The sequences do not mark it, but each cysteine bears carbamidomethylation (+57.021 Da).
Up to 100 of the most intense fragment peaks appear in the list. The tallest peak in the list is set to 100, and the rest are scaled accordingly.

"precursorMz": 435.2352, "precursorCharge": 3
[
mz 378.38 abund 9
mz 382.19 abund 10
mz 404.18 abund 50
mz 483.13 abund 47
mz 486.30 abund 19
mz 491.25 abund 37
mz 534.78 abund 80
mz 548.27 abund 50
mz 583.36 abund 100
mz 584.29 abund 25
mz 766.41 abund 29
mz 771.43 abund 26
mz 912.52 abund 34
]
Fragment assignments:
486.30  y4
583.36  y5
912.52  y8
Call: IDYTDLPNKPK
How sure: 90%
Lower-ranked matches: none close
Modified residues: none
Elemental formula: C59H94N14O19
Calculated monoisotopic mass: 1302.6820 Da
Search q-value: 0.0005
Species: Flavobacterium johnsoniae
Neutral mass: 1302.684 Da

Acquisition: Source organism: Flavobacterium johnsoniae. The sample: medium: CYE medium. Peptides were generated by digestion with trypsin. Run on timsTOF Pro.